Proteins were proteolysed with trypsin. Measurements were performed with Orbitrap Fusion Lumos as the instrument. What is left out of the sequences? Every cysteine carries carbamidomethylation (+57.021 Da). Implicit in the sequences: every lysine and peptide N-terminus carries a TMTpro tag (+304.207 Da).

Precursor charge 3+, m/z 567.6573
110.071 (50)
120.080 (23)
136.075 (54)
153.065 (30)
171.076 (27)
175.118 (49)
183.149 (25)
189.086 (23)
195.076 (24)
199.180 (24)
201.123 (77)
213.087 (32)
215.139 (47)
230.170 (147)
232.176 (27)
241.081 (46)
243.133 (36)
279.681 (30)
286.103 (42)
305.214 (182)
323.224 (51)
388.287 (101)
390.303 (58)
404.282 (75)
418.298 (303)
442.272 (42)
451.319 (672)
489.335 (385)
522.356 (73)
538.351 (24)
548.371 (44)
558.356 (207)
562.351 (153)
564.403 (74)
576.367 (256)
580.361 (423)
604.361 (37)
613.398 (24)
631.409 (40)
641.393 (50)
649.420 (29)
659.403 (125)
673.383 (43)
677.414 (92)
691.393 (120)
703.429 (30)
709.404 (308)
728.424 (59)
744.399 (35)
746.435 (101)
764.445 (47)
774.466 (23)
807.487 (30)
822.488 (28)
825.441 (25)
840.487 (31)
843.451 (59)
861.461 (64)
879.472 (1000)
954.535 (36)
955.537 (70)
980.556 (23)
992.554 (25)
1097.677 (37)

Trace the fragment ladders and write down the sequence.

From precursor m/z 567.6573 and charge 3+, the neutral mass comes to 1699.950 Da.

The y ions, taken from the C-terminus, build up from water plus a proton (19.018):
y1 451.319: +432.301 = K(+304.21)
y2 580.361: +129.042 = E
y3 709.404: +129.043 = E
y4 822.488: +113.084 = L/I
MH+ minus the last y ion: 878.47 = a gap of unknown composition

b ions: N-terminus first, starting mass one proton (1.007):
b1 418.298: +417.291 = L/I with the terminal +304.21
b2 489.335: +71.037 = A
b3 576.367: +87.032 = S
b4 677.414: +101.047 = T
b5 764.445: +87.031 = S
b6 879.472: +115.027 = D
b7 992.554: +113.082 = L/I
Last b -> MH+ - H2O (whole peptide): 690.39 = a gap of unknown composition

For the matched peptide, LASTSDIEEK, the calculated mass is 1699.949 Da. The mass differences alone cannot distinguish L from I.

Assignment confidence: very high, 99%
Ion assignments: internal-ST-H2O 171.076 | internal-ST 189.086 | internal-IE-CO 215.139 | internal-IE 243.133 | intact tag 305.214 | a1 390.303 | b1 418.298 | y1 451.319 | b2 489.335 | a3 548.371 | b3-H2O 558.356 | y2-H2O 562.351 | b3 576.367 | y2 580.361 | a4 649.420 | b4-H2O 659.403 | b4 677.414 | y3-H2O 691.393 | y3 709.404 | b5-H2O 746.435 | b5 764.445 | y4 822.488 | b6-H2O 861.461 | b6 879.472 | b7 992.554